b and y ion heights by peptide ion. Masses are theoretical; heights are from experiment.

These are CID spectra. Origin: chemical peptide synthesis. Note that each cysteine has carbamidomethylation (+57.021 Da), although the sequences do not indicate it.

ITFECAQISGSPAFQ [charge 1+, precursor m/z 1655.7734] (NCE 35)
606.288 10 y6
651.281 10 b5
693.320 80 y7
722.318 40 b6
806.404 160 y8
850.376 180 b7
934.463 70 y9
963.460 509 b8
1005.500 110 y10
1050.492 160 b9
1107.514 100 b10
1165.531 60 y11
1194.546 999 b11
1291.599 10 b12
1294.573 20 y12
1362.636 310 b13
1441.642 50 y13
1509.704 729 b14

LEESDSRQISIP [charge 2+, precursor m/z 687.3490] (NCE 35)
243.134 10 b2
372.177 30 b3
409.188 30 b7^2+
459.209 20 b4
529.759 60 b9^2+
557.329 40 y5
573.275 380 b10^2+
574.235 40 b5
629.817 999 b11^2+
630.807 20 y11^2+
661.268 30 b6
800.462 30 y7
817.369 20 b7
945.427 20 b8
1058.511 90 b9
1131.564 20 y10
1145.543 130 b10
1258.627 230 b11

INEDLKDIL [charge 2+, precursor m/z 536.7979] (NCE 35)
228.134 260 b2
245.186 150 y2
357.177 205 b3
358.713 14 y6^2+
360.213 14 y3
414.709 219 b7^2+
423.234 27 y7^2+
471.251 903 b8^2+
472.204 493 b4
480.256 110 y8^2+
488.308 233 y4
585.288 205 b5
601.392 178 y5
713.383 55 b6
716.419 274 y6
828.410 671 b7
845.461 643 y7
941.494 999 b8
959.504 178 y8

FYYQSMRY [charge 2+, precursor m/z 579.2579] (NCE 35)
182.081 60 y1
311.139 370 b2
338.182 120 y2
424.192 140 y6^2+
469.223 120 y3
474.202 240 b3
488.721 440 b7^2+
505.724 40 y7^2+
556.255 440 y4
602.261 80 b4
684.313 310 y5
689.293 60 b5
820.333 40 b6
847.377 999 y6
976.435 140 b7
1010.440 40 y7

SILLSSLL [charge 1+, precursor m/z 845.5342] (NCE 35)
314.207 71 b3
419.250 18 y4
427.292 107 b4
514.324 161 b5
532.334 125 y5
601.356 268 b6
645.418 125 y6
714.440 999 b7

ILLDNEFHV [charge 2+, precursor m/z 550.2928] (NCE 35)
227.175 280 b2
255.145 20 y2
340.259 50 b3
402.214 70 y3
437.209 150 y7^2+
455.286 50 b4
491.753 60 b8^2+
493.751 70 y8^2+
531.256 30 y4
645.299 90 y5
698.372 20 b6
760.326 280 y6
873.410 999 y7
986.494 50 y8

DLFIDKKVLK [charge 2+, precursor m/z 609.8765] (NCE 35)
229.118 141 b2
260.197 77 y2
359.265 90 y3
365.745 13 y6^2+
376.187 410 b3
422.287 90 y7^2+
480.282 38 b8^2+
487.360 320 y4
489.271 90 b4
495.821 999 y8^2+
536.824 77 b9^2+
552.363 461 y9^2+
615.455 141 y5
730.482 423 y6
732.393 38 b6
843.566 512 y7
860.488 102 b7
959.556 179 b8
990.635 192 y8
1072.640 371 b9

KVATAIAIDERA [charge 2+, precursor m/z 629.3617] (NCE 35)
228.171 43 b2
299.208 58 b3
328.211 29 b7^2+
375.199 29 y3
400.255 58 b4
442.266 14 b9^2+
471.293 232 b5
480.261 116 y9^2+
490.226 29 y4
506.787 58 b10^2+
515.780 101 y10^2+
565.314 87 y11^2+
584.377 58 b6
603.310 391 y5
655.414 188 b7
787.431 739 y7
858.468 463 y8
959.516 420 y9
1012.567 58 b10
1030.553 999 y10
1129.621 449 y11